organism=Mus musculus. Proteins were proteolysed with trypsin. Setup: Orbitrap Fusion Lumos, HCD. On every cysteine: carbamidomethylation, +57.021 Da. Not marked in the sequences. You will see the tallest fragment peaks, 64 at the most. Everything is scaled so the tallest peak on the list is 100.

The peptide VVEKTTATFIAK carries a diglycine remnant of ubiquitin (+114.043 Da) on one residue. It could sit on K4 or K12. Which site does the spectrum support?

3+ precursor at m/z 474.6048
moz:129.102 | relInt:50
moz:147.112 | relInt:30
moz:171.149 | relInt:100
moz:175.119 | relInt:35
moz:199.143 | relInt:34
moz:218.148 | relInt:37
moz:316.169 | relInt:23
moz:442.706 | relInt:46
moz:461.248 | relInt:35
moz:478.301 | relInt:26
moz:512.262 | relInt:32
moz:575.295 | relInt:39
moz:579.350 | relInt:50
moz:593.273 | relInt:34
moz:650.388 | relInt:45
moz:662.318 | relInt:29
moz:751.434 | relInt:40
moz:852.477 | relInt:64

Looking at y5 at 579.350, y6 at 650.388 and y8 at 852.477, the match is with K4, not with K12. VVEK[GG]TTATFIAK, modified at K4.

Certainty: 99%
Marked peaks: 147.112 -> y1 +K; 218.148 -> y2 +A; 478.301 -> y4 +FI; 579.350 -> y5 +T; 650.388 -> y6 +A; 751.434 -> y7 +T; 852.477 -> y8 +T; 199.143 -> b2 +VV; 129.102 -> y1-H2O; 171.149 -> a2